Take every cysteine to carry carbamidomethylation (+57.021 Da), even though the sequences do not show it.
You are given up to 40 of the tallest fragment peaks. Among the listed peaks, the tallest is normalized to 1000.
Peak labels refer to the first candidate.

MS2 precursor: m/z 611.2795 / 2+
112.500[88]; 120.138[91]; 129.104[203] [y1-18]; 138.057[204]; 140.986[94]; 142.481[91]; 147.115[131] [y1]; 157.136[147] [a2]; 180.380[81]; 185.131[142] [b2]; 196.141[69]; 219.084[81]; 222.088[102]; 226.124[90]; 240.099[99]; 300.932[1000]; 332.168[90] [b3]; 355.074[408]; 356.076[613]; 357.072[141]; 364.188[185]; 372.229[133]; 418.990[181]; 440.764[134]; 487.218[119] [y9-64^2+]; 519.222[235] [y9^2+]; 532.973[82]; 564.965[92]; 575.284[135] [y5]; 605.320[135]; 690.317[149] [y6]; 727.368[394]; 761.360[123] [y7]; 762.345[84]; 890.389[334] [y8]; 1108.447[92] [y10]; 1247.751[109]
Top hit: IAM[+15.9949]EADGNQEK
Chance of being right: 90%
Mods: oxidation on M3
Error: +8.3 ppm
Cleavages seen: 7 of 10
Order taken from the database: G7-E10

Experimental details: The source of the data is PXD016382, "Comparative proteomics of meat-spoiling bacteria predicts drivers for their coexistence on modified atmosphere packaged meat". Sample details: material: bacterial cells; medium: meat simulation medium; time: exponential growth phase. The peptides come from proteins digested with trypsin. Instrument: Q Exactive HF-X; fragmentation: HCD.